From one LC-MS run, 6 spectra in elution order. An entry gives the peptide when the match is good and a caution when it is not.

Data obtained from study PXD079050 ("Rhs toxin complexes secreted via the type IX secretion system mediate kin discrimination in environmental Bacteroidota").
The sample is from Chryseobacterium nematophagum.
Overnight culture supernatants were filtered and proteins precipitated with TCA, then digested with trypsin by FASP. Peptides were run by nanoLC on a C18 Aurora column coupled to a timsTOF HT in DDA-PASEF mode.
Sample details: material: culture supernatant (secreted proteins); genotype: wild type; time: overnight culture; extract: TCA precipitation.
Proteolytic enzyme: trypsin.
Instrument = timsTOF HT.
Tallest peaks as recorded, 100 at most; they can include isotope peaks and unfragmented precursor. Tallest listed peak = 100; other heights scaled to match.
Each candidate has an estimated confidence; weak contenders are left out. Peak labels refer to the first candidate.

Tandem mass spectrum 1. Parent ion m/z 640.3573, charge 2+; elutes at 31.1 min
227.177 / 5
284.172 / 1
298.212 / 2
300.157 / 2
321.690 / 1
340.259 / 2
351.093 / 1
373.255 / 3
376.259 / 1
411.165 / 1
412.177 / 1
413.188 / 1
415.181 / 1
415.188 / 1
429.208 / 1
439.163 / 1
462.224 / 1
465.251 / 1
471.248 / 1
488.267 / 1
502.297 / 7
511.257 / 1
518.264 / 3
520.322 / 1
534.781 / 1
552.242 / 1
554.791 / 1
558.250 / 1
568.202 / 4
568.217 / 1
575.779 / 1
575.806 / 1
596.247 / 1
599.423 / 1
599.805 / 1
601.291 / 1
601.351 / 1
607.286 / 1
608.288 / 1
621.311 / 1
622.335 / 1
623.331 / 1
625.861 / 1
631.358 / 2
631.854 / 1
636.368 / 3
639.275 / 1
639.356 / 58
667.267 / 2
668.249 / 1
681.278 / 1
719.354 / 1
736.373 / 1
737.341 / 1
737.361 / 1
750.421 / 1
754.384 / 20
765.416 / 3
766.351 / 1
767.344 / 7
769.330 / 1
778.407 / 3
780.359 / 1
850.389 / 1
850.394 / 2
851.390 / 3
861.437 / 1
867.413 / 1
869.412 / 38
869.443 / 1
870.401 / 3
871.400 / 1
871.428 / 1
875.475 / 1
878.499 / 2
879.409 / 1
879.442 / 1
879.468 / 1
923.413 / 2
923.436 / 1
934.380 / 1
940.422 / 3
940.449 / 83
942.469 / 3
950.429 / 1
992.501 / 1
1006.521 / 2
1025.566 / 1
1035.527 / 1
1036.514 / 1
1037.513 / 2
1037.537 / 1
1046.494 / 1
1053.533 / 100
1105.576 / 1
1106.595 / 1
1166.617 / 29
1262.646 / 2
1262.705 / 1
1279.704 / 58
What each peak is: 227.177 -> b2, 298.212 -> internal LIA, 300.157 -> internal IAD, 340.259 -> b3, 373.255 -> y3, 415.181 -> internal IADD, 502.297 -> y4, 518.264 -> y9-H2O(2+), 622.335 -> y5-NH3, 736.373 -> y6-H2O, 737.361 -> y6-NH3, 754.384 -> y6, 778.407 -> b7, 869.412 -> y7, 923.413 -> y8-NH3, 940.449 -> y8, 1006.521 -> b9, 1035.527 -> y9-H2O, 1036.514 -> y9-NH3, 1053.533 -> y9, 1166.617 -> y10, 1279.704 -> p
Leading candidate: ILIADDHEVVR
Chance of being right: 0.99

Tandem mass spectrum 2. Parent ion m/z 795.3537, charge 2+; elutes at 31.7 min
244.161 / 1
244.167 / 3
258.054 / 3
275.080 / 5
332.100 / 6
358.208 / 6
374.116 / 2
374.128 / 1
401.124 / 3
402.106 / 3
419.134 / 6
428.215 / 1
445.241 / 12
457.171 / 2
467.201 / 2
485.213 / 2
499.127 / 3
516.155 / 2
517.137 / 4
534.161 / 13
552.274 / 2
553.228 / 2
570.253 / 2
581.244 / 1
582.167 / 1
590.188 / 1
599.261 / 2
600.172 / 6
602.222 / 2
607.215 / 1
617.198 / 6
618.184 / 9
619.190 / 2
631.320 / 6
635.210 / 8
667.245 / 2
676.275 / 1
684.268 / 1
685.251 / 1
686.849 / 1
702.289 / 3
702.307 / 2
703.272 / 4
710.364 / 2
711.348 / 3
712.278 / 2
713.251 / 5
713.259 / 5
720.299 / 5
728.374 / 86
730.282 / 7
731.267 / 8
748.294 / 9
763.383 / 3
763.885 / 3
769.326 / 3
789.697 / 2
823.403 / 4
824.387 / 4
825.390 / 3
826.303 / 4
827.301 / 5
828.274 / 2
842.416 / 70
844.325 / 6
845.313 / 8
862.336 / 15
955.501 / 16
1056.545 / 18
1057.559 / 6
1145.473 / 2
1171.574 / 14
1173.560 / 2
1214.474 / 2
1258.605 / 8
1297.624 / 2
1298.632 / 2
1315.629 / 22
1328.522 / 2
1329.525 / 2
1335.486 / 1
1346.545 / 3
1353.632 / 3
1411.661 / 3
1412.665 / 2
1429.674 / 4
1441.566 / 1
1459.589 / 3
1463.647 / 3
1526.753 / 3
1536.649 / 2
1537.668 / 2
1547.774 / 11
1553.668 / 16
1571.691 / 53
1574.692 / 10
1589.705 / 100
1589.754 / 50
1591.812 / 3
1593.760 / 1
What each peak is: 244.167 -> y2, 258.054 -> b2-NH3, 275.080 -> b2, 332.100 -> b3, 358.208 -> y3, 374.128 -> internal NGSD, 401.124 -> b4-H2O, 402.106 -> b4-NH3, 419.134 -> b4, 428.215 -> y4-NH3, 445.241 -> y4, 485.213 -> internal NPWS, 516.155 -> b5-H2O, 517.137 -> b5-NH3, 534.161 -> b5, 607.215 -> a6, 617.198 -> b6-H2O, 618.184 -> b6-NH3, 619.190 -> b6-NH3 isotope, 631.320 -> y5, 635.210 -> b6, 710.364 -> y6-H2O, 711.348 -> y6-NH3, 720.299 -> a7, 728.374 -> y6, 730.282 -> b7-H2O, 731.267 -> b7-NH3, 748.294 -> b7, 842.416 -> y7, 844.325 -> b8-H2O, 845.313 -> b8-NH3, 862.336 -> b8, 955.501 -> y8, 1056.545 -> y9, 1145.473 -> b10, 1171.574 -> y10, 1258.605 -> y11, 1297.624 -> y12-H2O, 1298.632 -> y12-H2O isotope, 1315.629 -> y12, 1328.522 -> b12-H2O, 1329.525 -> b12-H2O isotope, 1346.545 -> b12, 1411.661 -> y13-H2O, 1412.665 -> y13-H2O isotope, 1429.674 -> y13, 1589.705 -> p
Leading candidate: C(cam)NGSDTINPWSNPK
Chance of being right: 0.99

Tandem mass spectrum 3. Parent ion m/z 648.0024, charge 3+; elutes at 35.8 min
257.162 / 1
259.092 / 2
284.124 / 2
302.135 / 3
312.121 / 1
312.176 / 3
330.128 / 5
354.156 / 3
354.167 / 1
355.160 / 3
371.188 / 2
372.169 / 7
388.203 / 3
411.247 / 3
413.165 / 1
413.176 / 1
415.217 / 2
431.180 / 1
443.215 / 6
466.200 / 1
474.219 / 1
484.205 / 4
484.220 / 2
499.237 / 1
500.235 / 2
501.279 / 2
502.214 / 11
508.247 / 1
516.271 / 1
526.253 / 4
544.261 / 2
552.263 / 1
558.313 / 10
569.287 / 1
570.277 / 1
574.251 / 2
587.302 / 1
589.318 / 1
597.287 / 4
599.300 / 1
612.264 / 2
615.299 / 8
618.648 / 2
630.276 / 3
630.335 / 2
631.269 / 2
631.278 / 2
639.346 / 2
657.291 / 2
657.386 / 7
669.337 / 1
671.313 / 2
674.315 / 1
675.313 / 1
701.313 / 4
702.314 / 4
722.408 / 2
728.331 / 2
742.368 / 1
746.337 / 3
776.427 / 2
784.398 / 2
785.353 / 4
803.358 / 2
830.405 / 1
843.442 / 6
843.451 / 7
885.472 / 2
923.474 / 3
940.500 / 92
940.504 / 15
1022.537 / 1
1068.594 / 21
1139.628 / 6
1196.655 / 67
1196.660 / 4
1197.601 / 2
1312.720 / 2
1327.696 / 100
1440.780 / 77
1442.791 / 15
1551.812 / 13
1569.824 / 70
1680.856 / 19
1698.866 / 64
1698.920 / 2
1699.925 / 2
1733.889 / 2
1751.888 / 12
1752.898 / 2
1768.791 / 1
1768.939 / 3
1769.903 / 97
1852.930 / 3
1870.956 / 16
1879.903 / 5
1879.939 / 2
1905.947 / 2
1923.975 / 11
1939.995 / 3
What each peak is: 257.162 -> internal GAK, 259.092 -> internal EE, 284.124 -> internal PGE, 302.135 -> internal TAE, 312.121 -> internal AEE-H2O, 312.176 -> y2, 330.128 -> internal AEE, 388.203 -> internal MGAK, 411.247 -> y3, 431.180 -> internal TAEE, 443.215 -> internal AEEL, 474.219 -> a5, 484.205 -> b5-H2O, 502.214 -> b5, 558.313 -> y4, 570.277 -> b12-NH3(2+), 587.302 -> a6, 597.287 -> b6-H2O, 615.299 -> b6, 657.386 -> y5, 728.331 -> b7-H2O, 746.337 -> b7, 785.353 -> b8-H2O, 803.358 -> b8, 843.451 -> y7, 923.474 -> y8-NH3, 940.500 -> y8, 1068.594 -> y9, 1139.628 -> y10, 1196.655 -> y11, 1327.696 -> y12, 1440.780 -> y13, 1551.812 -> y14-H2O, 1569.824 -> y14, 1680.856 -> y15-H2O, 1698.866 -> y15, 1751.888 -> y16-H2O, 1752.898 -> y16-H2O isotope, 1769.903 -> y16, 1852.930 -> y17-H2O, 1870.956 -> y17
Leading candidate: ATAEELMGAKPGEVFVHR
Chance of being right: 0.99

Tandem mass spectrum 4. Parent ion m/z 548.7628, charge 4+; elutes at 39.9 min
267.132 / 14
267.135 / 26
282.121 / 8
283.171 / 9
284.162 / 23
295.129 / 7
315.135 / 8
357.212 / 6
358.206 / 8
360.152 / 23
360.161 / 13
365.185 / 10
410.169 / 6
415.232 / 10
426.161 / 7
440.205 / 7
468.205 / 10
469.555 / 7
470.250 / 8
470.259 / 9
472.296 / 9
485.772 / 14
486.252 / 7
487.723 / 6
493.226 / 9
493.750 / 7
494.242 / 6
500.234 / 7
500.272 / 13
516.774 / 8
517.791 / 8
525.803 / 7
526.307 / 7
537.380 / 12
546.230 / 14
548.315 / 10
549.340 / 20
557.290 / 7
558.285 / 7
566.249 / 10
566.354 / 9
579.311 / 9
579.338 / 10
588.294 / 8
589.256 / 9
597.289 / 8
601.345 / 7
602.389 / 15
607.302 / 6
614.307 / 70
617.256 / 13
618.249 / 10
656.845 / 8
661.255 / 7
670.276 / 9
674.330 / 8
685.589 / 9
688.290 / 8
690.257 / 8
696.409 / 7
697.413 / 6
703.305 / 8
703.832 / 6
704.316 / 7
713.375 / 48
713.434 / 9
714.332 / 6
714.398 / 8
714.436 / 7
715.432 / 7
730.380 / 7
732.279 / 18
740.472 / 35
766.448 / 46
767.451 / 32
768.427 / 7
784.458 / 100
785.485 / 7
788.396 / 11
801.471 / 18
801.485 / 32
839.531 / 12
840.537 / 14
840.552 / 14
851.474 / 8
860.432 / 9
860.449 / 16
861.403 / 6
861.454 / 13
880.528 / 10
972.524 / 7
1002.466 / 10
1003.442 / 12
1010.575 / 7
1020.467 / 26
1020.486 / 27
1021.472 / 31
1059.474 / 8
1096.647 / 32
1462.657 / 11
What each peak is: 470.250 -> y3, 557.290 -> y4, 566.249 -> y9-NH3(2+), 597.289 -> y5-NH3, 601.345 -> b5, 614.307 -> y5, 713.375 -> y6, 730.380 -> b6, 860.449 -> y7, 861.454 -> y7 isotope, 1002.466 -> y8-H2O, 1003.442 -> y8-NH3, 1020.467 -> y8, 1021.472 -> y8 isotope, 1462.657 -> y13
Leading candidate: IKPFDEGADAQC(cam)FVGSHWK
Chance of being right: 0.90

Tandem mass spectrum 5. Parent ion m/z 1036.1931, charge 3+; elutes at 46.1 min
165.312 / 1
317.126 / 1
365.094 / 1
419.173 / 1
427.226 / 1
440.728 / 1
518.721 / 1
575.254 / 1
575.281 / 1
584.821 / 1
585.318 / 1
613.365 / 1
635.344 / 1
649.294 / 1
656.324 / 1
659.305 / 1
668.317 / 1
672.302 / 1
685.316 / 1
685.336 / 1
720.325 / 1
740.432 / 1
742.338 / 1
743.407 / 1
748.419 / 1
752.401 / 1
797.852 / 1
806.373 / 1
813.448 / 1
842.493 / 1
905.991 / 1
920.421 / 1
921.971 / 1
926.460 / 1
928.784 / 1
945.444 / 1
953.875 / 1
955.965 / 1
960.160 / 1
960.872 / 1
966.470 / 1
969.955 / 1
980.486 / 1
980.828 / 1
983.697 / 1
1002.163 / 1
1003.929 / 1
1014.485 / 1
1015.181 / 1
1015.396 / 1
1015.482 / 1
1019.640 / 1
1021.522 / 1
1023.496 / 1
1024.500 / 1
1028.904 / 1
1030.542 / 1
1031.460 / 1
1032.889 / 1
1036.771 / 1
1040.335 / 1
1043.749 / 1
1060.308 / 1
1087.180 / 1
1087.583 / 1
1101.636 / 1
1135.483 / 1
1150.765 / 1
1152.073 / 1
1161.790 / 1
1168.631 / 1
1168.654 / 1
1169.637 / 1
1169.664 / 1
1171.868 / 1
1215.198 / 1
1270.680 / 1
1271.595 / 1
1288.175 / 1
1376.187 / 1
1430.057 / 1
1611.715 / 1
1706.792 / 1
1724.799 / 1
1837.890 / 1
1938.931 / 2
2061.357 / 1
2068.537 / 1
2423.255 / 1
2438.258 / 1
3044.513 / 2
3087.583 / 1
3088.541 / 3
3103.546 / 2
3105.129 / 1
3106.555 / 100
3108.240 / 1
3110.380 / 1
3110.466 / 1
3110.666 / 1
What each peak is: 518.721 -> b10(2+), 575.254 -> b11(2+), 584.821 -> y12(2+), 613.365 -> y6, 635.344 -> y13(2+), 748.419 -> y15(2+), 797.852 -> b14-NH3(2+), 806.373 -> b14(2+), 905.991 -> y17(2+), 960.160 -> y27(3+), 969.955 -> b17(2+), 1168.631 -> y12, 1169.637 -> y12 isotope, 1611.715 -> b14, 1706.792 -> b15-H2O, 1724.799 -> b15, 1837.890 -> b16, 1938.931 -> b17, 2423.255 -> y22, 3106.555 -> p
Leading candidate: NNGGGHFNHTLFWEILTPGGSKEPVGNVK
Chance of being right: 0.60

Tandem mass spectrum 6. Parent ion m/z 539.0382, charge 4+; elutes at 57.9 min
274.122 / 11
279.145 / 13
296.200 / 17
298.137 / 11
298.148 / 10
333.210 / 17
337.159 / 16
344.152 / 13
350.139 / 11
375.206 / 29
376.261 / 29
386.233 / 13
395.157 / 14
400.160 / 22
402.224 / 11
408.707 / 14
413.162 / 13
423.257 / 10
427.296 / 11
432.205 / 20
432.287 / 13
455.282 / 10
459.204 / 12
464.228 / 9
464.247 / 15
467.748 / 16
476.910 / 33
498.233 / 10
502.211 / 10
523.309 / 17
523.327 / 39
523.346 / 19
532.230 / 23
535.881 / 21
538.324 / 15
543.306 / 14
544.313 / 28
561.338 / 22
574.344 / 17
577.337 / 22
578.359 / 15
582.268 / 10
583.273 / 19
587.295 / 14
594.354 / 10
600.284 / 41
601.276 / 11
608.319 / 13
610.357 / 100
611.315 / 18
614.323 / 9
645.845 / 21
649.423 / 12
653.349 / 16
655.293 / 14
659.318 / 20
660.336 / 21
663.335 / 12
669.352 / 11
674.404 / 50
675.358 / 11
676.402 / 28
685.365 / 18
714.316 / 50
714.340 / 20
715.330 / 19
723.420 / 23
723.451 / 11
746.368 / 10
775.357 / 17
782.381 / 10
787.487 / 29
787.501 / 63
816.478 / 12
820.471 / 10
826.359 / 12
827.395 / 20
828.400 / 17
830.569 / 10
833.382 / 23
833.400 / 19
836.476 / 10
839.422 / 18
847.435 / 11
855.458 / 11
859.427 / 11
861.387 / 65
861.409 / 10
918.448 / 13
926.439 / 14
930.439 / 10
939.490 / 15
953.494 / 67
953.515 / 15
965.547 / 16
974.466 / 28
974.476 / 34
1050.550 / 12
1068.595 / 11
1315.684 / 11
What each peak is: 298.137 -> b3-H2O, 350.139 -> internal SDF, 375.206 -> internal INF, 376.261 -> y3, 523.327 -> y4, 582.268 -> b5-H2O, 600.284 -> b5, 610.357 -> y5, 723.451 -> y6, 820.471 -> y7-H2O, 827.395 -> b7, 828.400 -> b7 isotope, 953.494 -> y8, 974.476 -> b8, 1315.684 -> b11
Leading candidate: LSDFHINFILDDISFKTK
Chance of being right: 0.99